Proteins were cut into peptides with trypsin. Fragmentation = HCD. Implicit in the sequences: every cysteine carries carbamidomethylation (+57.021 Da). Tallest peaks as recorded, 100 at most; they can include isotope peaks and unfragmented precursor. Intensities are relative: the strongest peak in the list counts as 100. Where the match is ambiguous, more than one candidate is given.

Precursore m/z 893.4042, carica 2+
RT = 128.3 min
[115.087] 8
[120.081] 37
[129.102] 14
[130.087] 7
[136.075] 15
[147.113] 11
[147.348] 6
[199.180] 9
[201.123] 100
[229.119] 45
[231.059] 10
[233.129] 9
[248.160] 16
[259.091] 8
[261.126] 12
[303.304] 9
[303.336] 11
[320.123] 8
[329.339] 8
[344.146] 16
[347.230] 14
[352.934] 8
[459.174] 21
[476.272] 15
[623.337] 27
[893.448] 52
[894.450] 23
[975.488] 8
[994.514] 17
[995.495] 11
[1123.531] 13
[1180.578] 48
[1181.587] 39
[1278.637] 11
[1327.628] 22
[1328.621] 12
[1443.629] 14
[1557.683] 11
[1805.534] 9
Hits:
#1 DLDDFGEEELFEVTK | 99%
Chemical formula: C79H116N16O31
Precursor error: -3.0 ppm
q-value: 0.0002
Observed mass: 1784.794 Da
Order taken from the database: D1-L2, G6-E7, E8-L10
Identified fragments:
- 201.123: a2
- 1180.578: y10
- 229.119: b2
- 1181.587: y10 M+1
- 120.081: imm(F)
- 623.337: y5
- 1327.628: y11
- 459.174: b4
- 994.514: y8
- 344.146: b3
- 248.160: y2
- 476.272: y4
- 347.230: y3
- 129.102: y1-H2O
- 1328.621: y11 M+1
- 147.113: y1
- 1557.683: y13
- 231.059: internal DD
- 259.091: internal EE
- 320.123: internal DFG
- 130.087: y1-NH3